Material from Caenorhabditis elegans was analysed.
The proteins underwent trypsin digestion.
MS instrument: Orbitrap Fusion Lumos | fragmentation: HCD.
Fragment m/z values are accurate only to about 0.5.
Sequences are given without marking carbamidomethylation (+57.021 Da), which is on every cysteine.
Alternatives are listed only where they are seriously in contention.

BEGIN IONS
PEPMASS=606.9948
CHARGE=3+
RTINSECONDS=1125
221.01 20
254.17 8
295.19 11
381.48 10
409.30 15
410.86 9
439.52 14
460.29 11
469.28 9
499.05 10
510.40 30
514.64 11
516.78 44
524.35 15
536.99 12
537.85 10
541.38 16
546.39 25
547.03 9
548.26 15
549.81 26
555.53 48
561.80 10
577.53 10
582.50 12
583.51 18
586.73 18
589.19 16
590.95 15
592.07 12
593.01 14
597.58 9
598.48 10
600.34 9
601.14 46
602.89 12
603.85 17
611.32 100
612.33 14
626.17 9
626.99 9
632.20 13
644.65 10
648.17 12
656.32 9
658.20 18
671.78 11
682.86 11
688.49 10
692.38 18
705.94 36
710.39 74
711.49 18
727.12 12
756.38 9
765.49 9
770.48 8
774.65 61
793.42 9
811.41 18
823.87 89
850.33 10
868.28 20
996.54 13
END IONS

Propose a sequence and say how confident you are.
ATVHDSVTGKLVTATYR [99%]

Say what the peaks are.
510.40 (y4), 705.94 (y13²⁺), 774.65 (y14²⁺), 516.78 (y14³⁺), 823.87 (y15²⁺), 409.30 (b4), 524.35 (b5), 811.41 (b8), 996.54 (b10), 499.05 (b10²⁺), 254.17 (b3-H2O), 793.42 (b8-H2O), 546.39 (b11-H2O²⁺ or y10-H2O²⁺), 555.53 (y10²⁺ or b11²⁺), 611.32 (y5 or b6), 692.38 (b7-H2O or y6-H2O), 710.39 (y6 or b7), 601.14 (precursor-H2O³⁺)

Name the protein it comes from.
Prolyl 4-hydroxylase subunit alpha-1 (dpy-18, Q10576), residues 356 to 372.